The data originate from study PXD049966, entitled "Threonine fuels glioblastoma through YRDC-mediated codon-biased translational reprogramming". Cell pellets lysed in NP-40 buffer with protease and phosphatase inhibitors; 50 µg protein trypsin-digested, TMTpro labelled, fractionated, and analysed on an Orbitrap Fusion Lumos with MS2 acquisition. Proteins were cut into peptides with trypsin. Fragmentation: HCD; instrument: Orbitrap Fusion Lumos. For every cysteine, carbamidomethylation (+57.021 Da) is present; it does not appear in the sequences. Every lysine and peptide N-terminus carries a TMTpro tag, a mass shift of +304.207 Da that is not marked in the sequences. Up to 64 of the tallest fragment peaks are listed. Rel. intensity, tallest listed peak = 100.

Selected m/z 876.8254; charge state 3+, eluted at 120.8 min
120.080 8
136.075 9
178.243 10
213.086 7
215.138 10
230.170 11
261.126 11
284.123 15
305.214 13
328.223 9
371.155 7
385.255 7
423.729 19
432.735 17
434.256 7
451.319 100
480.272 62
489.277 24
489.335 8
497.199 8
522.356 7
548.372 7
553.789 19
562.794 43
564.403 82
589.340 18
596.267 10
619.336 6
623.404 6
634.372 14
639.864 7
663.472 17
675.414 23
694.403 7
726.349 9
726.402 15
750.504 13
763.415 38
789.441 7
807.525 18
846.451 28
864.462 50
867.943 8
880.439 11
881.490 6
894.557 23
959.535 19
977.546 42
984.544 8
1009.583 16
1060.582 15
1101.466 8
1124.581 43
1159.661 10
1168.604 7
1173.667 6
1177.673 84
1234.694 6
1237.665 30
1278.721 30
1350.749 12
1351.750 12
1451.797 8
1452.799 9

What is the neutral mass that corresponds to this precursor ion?
Neutral mass: 2627.454 Da; formula: (m/z − 1.00728) × 3.

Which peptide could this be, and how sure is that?
ESLETLM[Oxidation]LITPADSGSVLK
Certainty: 99%

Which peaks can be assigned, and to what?
internal-TL: 215.138
internal-LM[Oxidation]: 261.126
internal-PAD: 284.123
cleaved tag: 305.214
internal-LIT: 328.223
internal-PADS: 371.155
b1: 434.256
y1: 451.319
y2: 564.403
y9^2: 589.340
b3: 634.372
y10^2: 639.864
y3: 663.472
y4: 750.504
b4: 763.415
y5: 807.525
b5-H2O: 846.451
b5: 864.462
y6: 894.557
b6-H2O: 959.535
b6: 977.546
y7: 1009.583
b7-CH4SO: 1060.582
b7: 1124.581
y9-H2O: 1159.661
b8-CH4SO: 1173.667
y9: 1177.673
b8: 1237.665
y10: 1278.721
b9: 1350.749
b9 isotope: 1351.750
b10: 1451.797
b10 isotope: 1452.799

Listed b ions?
b1, b3, b4, b5, b6, b7, b8, b9 and b10.